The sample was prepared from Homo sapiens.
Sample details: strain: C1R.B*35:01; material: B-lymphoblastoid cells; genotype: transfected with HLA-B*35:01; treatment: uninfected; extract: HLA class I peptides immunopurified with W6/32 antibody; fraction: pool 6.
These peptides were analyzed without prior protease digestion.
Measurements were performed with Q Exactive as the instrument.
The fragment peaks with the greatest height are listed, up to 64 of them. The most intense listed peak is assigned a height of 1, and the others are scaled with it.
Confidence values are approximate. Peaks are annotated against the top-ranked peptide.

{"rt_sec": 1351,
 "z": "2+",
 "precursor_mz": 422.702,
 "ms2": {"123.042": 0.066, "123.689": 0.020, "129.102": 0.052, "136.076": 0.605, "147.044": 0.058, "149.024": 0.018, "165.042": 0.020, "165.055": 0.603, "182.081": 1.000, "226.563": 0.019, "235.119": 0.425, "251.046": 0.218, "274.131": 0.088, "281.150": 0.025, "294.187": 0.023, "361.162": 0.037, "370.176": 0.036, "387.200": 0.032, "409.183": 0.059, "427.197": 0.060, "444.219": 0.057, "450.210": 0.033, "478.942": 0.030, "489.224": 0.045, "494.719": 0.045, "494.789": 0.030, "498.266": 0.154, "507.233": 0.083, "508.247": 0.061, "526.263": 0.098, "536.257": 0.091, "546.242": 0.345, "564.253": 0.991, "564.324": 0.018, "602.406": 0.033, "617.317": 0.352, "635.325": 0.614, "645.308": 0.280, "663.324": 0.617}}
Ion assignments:
182.08	y1 +Y
281.15	y2 +V
235.12	b2 +HP
450.21	b5 +GSA
507.23	b6 +G
564.25	b7 +G
663.32	b8 +V
274.13	b3-H2O
361.16	b4-H2O
489.22	b6-H2O
546.24	b7-H2O
645.31	b8-H2O
536.26	a7
635.33	a8
427.20	int PGSAGG
136.08	Imm-Y
Match: HPGSAGGVY
Estimated probability: 99%
Mods: none; Formula: C37H53N11O12; Monoisotopic mass: 843.3875 Da; Matched intensity: 72%; Cleavages seen: 5 of 8; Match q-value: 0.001; Protein: Protein ERGIC-53 (LMAN1, P49257); Protein positions: 422-430; Measured neutral mass: 843.389 Da